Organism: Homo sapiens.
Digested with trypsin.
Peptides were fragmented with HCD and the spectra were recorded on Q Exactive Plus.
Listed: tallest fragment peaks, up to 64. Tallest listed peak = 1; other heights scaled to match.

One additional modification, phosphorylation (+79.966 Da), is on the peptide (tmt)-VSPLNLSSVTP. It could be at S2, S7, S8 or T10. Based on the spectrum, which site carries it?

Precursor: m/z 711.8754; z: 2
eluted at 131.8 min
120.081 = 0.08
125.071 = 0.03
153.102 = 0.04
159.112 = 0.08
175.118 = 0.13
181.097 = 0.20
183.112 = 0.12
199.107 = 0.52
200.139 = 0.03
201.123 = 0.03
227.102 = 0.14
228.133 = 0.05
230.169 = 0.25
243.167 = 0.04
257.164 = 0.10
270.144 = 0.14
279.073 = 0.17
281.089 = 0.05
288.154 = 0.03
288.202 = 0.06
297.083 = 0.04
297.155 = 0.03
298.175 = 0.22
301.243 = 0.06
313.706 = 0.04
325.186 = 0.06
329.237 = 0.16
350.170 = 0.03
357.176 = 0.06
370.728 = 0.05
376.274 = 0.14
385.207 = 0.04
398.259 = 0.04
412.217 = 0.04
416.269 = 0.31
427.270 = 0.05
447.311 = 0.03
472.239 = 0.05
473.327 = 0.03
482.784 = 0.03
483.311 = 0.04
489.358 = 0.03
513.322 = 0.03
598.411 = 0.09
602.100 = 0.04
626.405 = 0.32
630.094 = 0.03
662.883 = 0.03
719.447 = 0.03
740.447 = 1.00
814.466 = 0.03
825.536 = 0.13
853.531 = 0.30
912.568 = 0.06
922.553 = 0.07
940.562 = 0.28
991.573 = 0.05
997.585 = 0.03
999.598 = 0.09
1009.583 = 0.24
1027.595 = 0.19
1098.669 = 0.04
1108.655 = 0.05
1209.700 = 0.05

Modified at T10: (tmt)-VSPLNLSSVT(ph)P. Compatible with y2 at 297.083 and b8 at 1027.595: T10. Not compatible: S8. The observation of y2 at 297.083, b7 at 940.562 and b8 at 1027.595 is consistent with T10 and inconsistent with S7. The observation of b2 at 416.269, b4 at 626.405 and b5 at 740.447 is consistent with T10 and inconsistent with S2.

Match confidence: 99%
Assigned peaks:
740.447 b5
199.107 y2-H3PO4
626.405 b4
416.269 b2
853.531 b6
940.562 b7
230.169 tag ion
1009.583 b8-H2O
298.175 y3-H3PO4
1027.595 b8
279.073 y2-H2O
329.237 b1
270.144 LSS-H2O internal
825.536 a6
183.112 LS-H2O internal
598.411 a4
999.598 a8
922.553 b7-H2O
325.186 PLN internal
301.243 a1
912.568 a7
228.133 LN internal
1108.655 b9-H2O
472.239 y5-H3PO4
1209.700 b10-H3PO4
281.089 VT(ph) internal
385.207 y4-H3PO4
398.259 b2-H2O
297.083 y2
412.217 SPLN internal
662.883 prec-H3PO4++
288.154 LSS internal
200.139 LN-CO internal
513.322 b3
201.123 LS internal